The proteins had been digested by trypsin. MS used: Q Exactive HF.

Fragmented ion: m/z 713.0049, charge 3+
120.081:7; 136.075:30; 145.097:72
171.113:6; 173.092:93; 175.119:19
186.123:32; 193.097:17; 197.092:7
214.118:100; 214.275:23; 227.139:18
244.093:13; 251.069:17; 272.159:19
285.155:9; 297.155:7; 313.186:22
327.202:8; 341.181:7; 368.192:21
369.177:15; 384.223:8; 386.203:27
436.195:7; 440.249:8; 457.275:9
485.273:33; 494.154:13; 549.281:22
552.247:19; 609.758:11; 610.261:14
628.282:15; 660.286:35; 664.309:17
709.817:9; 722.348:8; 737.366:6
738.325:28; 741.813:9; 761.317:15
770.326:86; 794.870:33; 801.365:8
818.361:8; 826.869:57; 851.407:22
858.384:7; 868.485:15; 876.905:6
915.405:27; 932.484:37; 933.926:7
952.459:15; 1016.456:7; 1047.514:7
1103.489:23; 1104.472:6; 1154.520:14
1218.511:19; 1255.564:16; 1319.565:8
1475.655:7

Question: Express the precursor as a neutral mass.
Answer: Using (m/z − 1.00728) × 3, the mass is 2135.993 Da.

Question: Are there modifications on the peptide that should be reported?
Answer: Yes. To report: oxidation on M19.

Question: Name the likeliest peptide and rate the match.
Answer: TAVNVIGYTDSTGGHDLNM[Oxidation]R
Reliability: confident, 99%
Other possibilities: -

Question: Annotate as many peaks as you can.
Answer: 136.075 immonium Y; 145.097 a2; 171.113 int AV; 173.092 b2; 175.119 y1; 186.123 int VN-CO; 214.118 int VN; 272.159 b3; 285.155 int AVN; 313.186 int VNV; 327.202 int NVI; 368.192 b4-H2O; 369.177 b4-NH3; 384.223 int AVNV; 386.203 b4; 436.195 y3; 457.275 a5; 485.273 b5; 549.281 y4; 552.247 y10++; 609.758 y11++; 610.261 y11++ isotope; 628.282 y12-CH4SO++; 660.286 y12++; 664.309 y5; 709.817 y13-CH4SO++; 737.366 y6-CH4SO; 738.325 y14-CH4SO++; 741.813 y13++; 761.317 y14-H2O++; 770.326 y14++; 794.870 b16++; 801.365 y6; 818.361 y15-NH3++; 826.869 y15++; 851.407 b17++; 858.384 y7; 915.405 y8; 952.459 y9-CH4SO; 1016.456 y9; 1103.489 y10; 1154.520 y11-CH4SO; 1218.511 y11; 1255.564 y12-CH4SO; 1319.565 y12; 1475.655 y14-CH4SO

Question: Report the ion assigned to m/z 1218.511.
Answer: The annotation at m/z 1218.511 is y11, which stands for the last 11 residues (DSTGGHDLNMR), charge 1+.